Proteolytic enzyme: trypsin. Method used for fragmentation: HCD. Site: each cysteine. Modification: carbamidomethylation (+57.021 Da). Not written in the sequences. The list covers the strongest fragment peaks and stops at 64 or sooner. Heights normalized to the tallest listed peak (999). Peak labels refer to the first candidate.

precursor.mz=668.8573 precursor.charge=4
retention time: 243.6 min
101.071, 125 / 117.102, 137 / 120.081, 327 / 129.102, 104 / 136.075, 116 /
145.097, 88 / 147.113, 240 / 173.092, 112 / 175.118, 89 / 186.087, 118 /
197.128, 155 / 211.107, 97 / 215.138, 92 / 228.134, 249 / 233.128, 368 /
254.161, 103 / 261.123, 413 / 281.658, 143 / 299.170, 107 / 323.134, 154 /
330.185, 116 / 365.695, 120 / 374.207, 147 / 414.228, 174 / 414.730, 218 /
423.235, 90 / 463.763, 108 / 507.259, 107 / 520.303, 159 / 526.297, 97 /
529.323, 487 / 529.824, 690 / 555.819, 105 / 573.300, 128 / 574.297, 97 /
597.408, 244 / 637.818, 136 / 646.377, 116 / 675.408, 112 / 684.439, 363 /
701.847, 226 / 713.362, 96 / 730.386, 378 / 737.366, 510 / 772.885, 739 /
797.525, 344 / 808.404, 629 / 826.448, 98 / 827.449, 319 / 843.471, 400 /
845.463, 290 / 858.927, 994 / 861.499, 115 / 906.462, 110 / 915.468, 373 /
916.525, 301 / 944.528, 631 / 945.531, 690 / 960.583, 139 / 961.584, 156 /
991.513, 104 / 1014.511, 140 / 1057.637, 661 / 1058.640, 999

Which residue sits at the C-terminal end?
K (lysine).

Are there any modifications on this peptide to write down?
No reportable modification.

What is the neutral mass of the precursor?
2671.400 Da; that is (m/z − 1.00728) times 4.

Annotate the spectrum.
147.113 = y_1 +K, 646.377 = y_6, 573.300 = y_11^2+, 637.818 = y_12^2+ +E, 701.847 = y_13^2+ +Q, 737.366 = y_14^2+ +A, 772.885 = y_15^2+ +A, 808.404 = y_16^2+ +A, 858.927 = y_17^2+ +T, 915.468 = y_18^2+ +L, 228.134 = b_2 +VQ, 526.297 = b_5 +GQL, 730.386 = b_7 +FG, 843.471 = b_8 +I, 129.102 = y_1-H2O, 1014.511 = y_9-NH3, 906.462 = y_18-H2O^2+, 991.513 = y_20-H2O^2+, 211.107 = b_2-NH3, 713.362 = b_7-NH3, 826.448 = b_8-NH3, 299.170 = GQL internal, 101.071 = immonium Q, 120.081 = immonium F

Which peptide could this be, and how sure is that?
#1 VQGQLFGILTAAAQEGGRNDGVETIK	confident

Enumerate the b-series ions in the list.
b2, b5, b7 and b8.

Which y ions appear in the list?
y1, y6, y11, y12, y13, y14, y15, y16, y17 and y18.